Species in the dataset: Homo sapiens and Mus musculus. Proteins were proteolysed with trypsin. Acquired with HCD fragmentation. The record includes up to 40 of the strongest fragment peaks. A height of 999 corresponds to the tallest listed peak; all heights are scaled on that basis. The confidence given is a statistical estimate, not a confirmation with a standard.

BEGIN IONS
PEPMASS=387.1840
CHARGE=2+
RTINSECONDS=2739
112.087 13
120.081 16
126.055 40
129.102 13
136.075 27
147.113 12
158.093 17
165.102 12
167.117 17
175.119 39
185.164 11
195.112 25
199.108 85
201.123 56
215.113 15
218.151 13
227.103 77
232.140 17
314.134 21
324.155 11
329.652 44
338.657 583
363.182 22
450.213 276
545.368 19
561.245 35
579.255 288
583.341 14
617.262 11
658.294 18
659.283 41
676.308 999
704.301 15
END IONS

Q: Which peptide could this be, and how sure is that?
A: PPESMGR (99%)

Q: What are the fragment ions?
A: {"112.087": "Imm-R-NH3", "158.093": "y1-NH3", "167.117": "a2", "175.119": "y1", "195.112": "b2", "199.108": "PE-CO internal", "215.113": "y2-NH3", "227.103": "PE internal", "232.140": "y2", "314.134": "PES internal", "324.155": "b3", "329.652": "y6-H2O^2+", "338.657": "y6^2+", "363.182": "y3", "450.213": "y4", "561.245": "y5-H2O", "579.255": "y5", "658.294": "y6-H2O", "659.283": "y6-NH3", "676.308": "y6"}

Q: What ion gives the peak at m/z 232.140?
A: m/z: 232.140 | Ion: y2 | Description: the last 2 residues (GR), charge 1+

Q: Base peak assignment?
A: The peak at m/z 676.308 is assigned to y6, which represents the last 6 residues (PESMGR), charge 1+.